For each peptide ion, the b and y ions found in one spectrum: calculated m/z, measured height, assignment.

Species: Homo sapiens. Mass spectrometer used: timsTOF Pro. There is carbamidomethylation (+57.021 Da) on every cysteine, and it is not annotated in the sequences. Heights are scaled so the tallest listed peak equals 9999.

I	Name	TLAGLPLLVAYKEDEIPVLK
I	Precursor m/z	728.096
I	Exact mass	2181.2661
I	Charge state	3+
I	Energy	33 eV
m/e	I(rel)	Ion
215.139	2484	b2
260.197	2129	y2
286.176	1612	b3
343.198	3130	b4
359.265	2258	y3
456.282	2097	b5
456.318	5937	y4
535.808	1936	y9^2+
553.334	1290	b6
569.402	3581	y5
617.340	2484	y10^2+
652.858	1677	y11^2+
698.445	1936	y6
758.935	2678	y13^2+
779.503	1710	b8
813.472	2741	y7
815.477	1387	y14^2+
863.985	5000	b16^2+
864.003	9999	y15^2+
920.545	355	y16^2+
942.514	1903	y8
949.056	4548	y17^2+
984.574	9740	y18^2+
1041.116	2129	y19^2+
1070.609	1000	y9
1233.672	1258	y10
1304.710	1710	y11
1403.778	323	y12
1516.862	1871	y13

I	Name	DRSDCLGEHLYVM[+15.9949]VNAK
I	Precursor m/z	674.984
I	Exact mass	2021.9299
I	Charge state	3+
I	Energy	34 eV
m/e	I(rel)	Ion
332.193	1944	y3
359.167	3833	b3
374.158	4887	b6^2+
402.669	3056	b7^2+
431.261	2110	y4
467.190	5556	b8^2+
474.194	1278	b4
535.720	9999	b9^2+
545.789	5390	y9^2+
578.297	1278	y5
592.262	9164	b10^2+
610.311	4555	y10^2+
634.225	3776	b5
638.821	3945	y11^2+
673.793	3999	b11^2+
677.365	3945	y6
723.328	5610	b12^2+
747.309	2834	b6
775.379	666	y13^2+
796.845	2944	b13^2+
804.331	9276	b7
840.428	2444	y7
846.379	2500	b14^2+
876.408	3444	y15^2+
903.401	3000	b15^2+
933.373	4443	b8
938.919	4721	b16^2+
953.512	1666	y8
1070.432	2389	b9
1090.571	3056	y9
1183.516	555	b10
1592.683	1333	b13

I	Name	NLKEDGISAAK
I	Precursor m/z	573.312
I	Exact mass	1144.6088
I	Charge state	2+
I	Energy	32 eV
m/e	I(rel)	Ion
218.150	2099	y2
228.134	971	b2
289.187	2546	y3
356.229	1391	b3
376.219	8295	y4
485.272	1470	b4
489.303	1207	y5
546.325	5014	y6
600.299	1522	b5
657.320	1627	b6
661.352	9999	y7
770.404	1470	b7
790.394	7348	y8
857.436	315	b8
918.489	5512	y9
928.473	1601	b9
999.511	2126	b10